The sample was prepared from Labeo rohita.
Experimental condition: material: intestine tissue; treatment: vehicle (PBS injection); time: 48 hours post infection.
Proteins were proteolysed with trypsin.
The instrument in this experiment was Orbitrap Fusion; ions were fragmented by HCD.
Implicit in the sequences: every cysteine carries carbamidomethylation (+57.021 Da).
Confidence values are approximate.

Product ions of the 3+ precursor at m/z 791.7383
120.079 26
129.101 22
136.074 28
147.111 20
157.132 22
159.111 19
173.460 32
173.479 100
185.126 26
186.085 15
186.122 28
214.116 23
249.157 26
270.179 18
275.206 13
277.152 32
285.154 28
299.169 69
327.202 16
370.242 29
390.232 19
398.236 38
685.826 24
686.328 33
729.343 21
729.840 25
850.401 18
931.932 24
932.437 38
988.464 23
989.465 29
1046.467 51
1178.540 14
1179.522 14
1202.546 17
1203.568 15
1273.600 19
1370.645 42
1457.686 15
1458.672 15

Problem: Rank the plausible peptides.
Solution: IANVLYLESPAGVGFSYSDDKK
Certainty: 0.99

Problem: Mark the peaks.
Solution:
- 120.079: imm F
- 129.101: y1-H2O
- 136.074: imm Y
- 147.111: y1
- 157.132: a2
- 185.126: b2
- 186.085: internal AN
- 186.122: internal NV-CO
- 214.116: internal NV
- 249.157: internal LY-CO
- 275.206: y2
- 277.152: internal LY
- 285.154: internal ANV
- 299.169: b3
- 327.202: internal NVL
- 370.242: a4
- 390.232: y3
- 398.236: b4
- 685.826: y13++
- 686.328: y13++ isotope
- 729.343: y14++
- 729.840: y14++ isotope
- 850.401: y16++
- 931.932: y17++
- 932.437: y17++ isotope
- 988.464: y18++
- 989.465: y8
- 1046.467: y9
- 1202.546: y11
- 1273.600: y12
- 1370.645: y13
- 1457.686: y14

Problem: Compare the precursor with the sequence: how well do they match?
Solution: Computed m/z 791.7373, giving +1.3 ppm error.

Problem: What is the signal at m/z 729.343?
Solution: The peak at m/z 729.343 is assigned to y14++, which represents the last 14 residues (SPAGVGFSYSDDKK), charge 2+.

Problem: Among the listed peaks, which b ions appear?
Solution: b2, b3 and b4.

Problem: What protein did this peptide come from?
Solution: Carboxypeptidase (ROHU_028009, A0A498L5Q4), residues 109 to 130.